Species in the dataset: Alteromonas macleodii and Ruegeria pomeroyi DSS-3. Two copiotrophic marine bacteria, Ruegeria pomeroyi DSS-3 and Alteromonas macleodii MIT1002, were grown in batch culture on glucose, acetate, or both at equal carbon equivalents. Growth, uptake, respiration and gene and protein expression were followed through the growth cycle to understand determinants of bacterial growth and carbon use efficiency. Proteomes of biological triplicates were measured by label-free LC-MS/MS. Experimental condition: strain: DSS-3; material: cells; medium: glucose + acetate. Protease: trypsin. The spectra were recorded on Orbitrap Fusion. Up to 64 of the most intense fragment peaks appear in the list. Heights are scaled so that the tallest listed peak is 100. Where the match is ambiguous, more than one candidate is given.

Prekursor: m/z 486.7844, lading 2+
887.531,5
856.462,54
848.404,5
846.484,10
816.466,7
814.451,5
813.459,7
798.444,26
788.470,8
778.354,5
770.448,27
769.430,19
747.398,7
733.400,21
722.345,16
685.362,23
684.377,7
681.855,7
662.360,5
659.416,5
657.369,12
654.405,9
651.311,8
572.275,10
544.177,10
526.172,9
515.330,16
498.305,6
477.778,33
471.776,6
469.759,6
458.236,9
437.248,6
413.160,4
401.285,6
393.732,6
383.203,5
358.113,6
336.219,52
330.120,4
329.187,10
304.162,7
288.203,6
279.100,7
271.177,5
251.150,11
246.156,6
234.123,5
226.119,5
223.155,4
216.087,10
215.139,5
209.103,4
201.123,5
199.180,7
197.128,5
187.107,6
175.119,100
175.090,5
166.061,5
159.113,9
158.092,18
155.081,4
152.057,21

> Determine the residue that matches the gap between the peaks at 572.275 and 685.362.
Here the gap is 113.087, a match for leucine or isoleucine (L/I) with its residue mass of 113.084.

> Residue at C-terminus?
R, arginine.

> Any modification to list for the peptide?
No reportable modification.

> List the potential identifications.
1. VSDRNLLR [confident]

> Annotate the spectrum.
[(158.092, "y_1-NH3"), (159.113, "a_2"), (175.119, "y_1"), (187.107, "b_2"), (271.177, "y_2-NH3"), (288.203, "y_2"), (336.219, "y_5^2"), (393.732, "y_6^2"), (401.285, "y_3"), (437.248, "y_7^2"), (458.236, "b_4"), (477.778, "p-H2O^2"), (498.305, "y_4-NH3"), (515.330, "y_4"), (572.275, "b_5"), (654.405, "y_5-NH3"), (657.369, "a_6"), (685.362, "b_6"), (769.430, "y_6-NH3"), (770.448, "a_7"), (798.444, "b_7"), (856.462, "y_7-NH3")]

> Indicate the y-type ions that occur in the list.
y1, y2, y3, y4, y5, y6 and y7.